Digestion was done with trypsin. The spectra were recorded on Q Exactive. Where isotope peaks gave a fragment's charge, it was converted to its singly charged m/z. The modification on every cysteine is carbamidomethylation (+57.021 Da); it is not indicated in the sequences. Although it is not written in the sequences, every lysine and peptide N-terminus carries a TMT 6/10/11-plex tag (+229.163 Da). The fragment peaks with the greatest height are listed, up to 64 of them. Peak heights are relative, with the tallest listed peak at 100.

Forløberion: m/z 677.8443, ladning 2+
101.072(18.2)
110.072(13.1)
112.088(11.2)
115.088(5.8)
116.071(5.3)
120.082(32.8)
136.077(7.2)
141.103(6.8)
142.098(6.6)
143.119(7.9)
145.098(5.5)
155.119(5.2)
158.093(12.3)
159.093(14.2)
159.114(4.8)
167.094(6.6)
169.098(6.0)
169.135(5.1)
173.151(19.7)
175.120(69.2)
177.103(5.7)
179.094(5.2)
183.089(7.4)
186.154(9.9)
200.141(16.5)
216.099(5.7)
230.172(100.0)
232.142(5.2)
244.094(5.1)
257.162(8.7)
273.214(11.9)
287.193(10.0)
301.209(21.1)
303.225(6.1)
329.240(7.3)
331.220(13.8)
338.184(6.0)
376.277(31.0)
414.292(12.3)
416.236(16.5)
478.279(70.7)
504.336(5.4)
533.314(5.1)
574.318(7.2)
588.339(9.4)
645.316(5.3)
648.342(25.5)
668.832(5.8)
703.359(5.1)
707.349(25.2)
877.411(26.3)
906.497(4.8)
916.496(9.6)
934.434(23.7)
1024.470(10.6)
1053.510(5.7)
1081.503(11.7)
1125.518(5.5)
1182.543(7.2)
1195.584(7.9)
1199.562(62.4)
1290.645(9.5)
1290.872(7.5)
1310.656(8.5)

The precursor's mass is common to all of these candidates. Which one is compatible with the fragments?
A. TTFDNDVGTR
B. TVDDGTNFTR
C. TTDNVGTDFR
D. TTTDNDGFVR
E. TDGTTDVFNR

Final answer: D, TTTDNDGFVR.

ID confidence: high, 99%
Fragment annotation:
175.120,y1 +R
478.279,y4 +GFV
707.349,y6 +ND
1024.470,y9 +TTD
331.220,b1 +T
533.314,b3 +TT
648.342,b4 +D
877.411,b6 +ND
934.434,b7 +G
1081.503,b8 +F
158.093,y1-NH3
257.162,y2-NH3
303.225,a1
1053.510,a8
112.088,Imm-R-NH3
120.082,Imm-F
230.172,whole tag